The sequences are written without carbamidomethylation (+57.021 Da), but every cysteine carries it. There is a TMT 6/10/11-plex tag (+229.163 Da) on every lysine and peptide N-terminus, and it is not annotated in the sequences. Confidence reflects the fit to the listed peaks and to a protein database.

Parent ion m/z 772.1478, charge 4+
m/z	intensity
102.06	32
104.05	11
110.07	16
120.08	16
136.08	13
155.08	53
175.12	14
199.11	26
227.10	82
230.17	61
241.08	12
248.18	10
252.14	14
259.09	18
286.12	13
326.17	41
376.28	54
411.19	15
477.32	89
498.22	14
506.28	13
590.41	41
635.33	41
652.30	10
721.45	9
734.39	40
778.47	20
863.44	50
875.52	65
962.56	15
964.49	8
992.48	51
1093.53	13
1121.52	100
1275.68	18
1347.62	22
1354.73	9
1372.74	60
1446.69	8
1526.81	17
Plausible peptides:
  FEEVEEEPEVIPGPPSESPGMLTK [0.99]
Formula: C132[13C]8H219N27[15N]2O46S | Calculated mass: 3084.5619 Da | Bonds covered: 18 of 23 | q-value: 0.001 | Protein match: U4/U6 small nuclear ribonucleoprotein Prp3 (PRPF3, O43395) | Organism: Homo sapiens | Neutral mass: 3084.562 Da
Explained peaks: imm. E = 102.06 | imm. M = 104.05 | imm. F = 120.08 | PG internal = 155.08 | EP-28 internal = 199.11 | EP internal = 227.10 | cleaved tag = 230.17 | EE-18 internal = 241.08 | PGP internal = 252.14 | EE internal = 259.09 | PGM internal = 286.12 | PEV internal = 326.17 | y1 = 376.28 | PPSE internal = 411.19 | y2 = 477.32 | PPSES internal = 498.22 | b2 = 506.28 | y3 = 590.41 | b3 = 635.33 | y4 = 721.45 | b4 = 734.39 | y5 = 778.47 | b5 = 863.44 | y6 = 875.52 | y7 = 962.56 | a6 = 964.49 | b6 = 992.48 | a7 = 1093.53 | b7 = 1121.52 | y10 = 1275.68 | b9 = 1347.62 | y11-18 = 1354.73 | y11 = 1372.74 | b10 = 1446.69 | y13 = 1526.81

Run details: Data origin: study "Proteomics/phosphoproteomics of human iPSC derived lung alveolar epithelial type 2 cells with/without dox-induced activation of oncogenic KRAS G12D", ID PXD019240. Biological source: Homo sapiens. Conditions of this sample: strain: iPSC line with NKX2-1 GFP and SFTPC tdTomato reporters; material: iPSC-derived alveolar epithelial type 2 cells; genotype: doxycycline-inducible KRAS G12D in AAVS1; extract: whole proteome; tmt mix: doxycycline vs vehicle. Protein digestion was performed with trypsin. Instrument = Q Exactive HF-X. The software merged each recognised isotope cluster into one peak at charge 1.